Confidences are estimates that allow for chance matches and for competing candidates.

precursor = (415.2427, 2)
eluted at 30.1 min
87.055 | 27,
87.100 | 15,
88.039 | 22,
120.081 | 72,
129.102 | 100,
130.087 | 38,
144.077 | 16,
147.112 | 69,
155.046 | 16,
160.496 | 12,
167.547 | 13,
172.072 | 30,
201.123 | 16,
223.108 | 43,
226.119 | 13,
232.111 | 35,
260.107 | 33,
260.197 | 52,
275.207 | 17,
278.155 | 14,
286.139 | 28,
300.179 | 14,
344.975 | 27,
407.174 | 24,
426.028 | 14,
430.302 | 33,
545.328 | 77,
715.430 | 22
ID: NGIDGLLK
P(correct): 99%
Modifications: none | Formula: C36H64N10O12 | Monoisotopic mass: 828.4705 Da | Cleavages seen: 6 of 7 | Neutral mass: 828.471 Da | Order not shown by the fragments: G5-L6
Labelled peaks:
y1	147.112
y2	260.197
y4	430.302
y5	545.328
y7	715.430
b2	172.072
y1-H2O	129.102
y1-NH3	130.087
b2-NH3	155.046
a1	87.055
a2	144.077
int GID	286.139
immonium D	88.039

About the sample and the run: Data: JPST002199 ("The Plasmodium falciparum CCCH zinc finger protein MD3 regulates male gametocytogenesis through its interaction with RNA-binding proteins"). Sample conditions: organism: Plasmodium falciparum. Digestion: trypsin. Ions fragmented via HCD.